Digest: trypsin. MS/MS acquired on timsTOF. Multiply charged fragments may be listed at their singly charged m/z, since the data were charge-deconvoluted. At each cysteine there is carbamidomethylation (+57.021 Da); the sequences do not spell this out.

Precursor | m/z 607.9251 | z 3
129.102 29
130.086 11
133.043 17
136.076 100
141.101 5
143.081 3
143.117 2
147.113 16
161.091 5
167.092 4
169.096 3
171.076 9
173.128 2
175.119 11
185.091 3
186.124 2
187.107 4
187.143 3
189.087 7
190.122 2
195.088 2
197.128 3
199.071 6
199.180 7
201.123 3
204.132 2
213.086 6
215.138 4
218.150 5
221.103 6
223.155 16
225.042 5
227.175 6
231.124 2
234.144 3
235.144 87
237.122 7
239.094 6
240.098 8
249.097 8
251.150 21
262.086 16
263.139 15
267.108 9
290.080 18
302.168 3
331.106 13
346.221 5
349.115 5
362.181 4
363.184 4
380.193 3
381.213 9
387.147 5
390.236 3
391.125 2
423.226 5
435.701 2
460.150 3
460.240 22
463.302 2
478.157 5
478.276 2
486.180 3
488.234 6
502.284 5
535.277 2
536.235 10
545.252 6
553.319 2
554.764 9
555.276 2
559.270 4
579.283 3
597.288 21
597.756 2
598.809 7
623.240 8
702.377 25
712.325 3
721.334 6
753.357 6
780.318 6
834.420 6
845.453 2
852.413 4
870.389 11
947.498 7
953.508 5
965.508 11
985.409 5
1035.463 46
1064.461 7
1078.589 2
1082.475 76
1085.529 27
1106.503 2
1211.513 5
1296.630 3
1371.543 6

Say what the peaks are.
y1-H2O at 129.102, y1-NH3 at 130.086, imm. C(cam) at 133.043, imm. Y at 136.076, y1 at 147.113, int(ST-CO) at 161.091, int(VS-H2O) at 169.096, int(ST-H2O) at 171.076, int(PS) at 185.091, int(VS) at 187.107, int(ST) at 189.087, int(PD) at 213.086, a2 at 235.144, int(TC) at 262.086, b2 at 263.139, int(CE) at 290.080, int(STC-H2O) at 331.106, int(STC) at 349.115, y3 at 363.184, int(TCE) at 391.125, y8^2 at 435.701, y4 at 460.240, int(STCE) at 478.157, int(PDGTD) at 486.180, y5-H2O at 579.283, int(PDGTDH) at 623.240, y6 at 712.325, y14^2 at 780.318, y8 at 870.389, y10-H2O at 1064.461, y10 at 1082.475, y11 at 1211.513, y12 at 1371.543

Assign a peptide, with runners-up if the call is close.
1. YVSTCEPDGTDHPSEK [99%]

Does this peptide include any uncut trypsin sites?
Zero missed sites.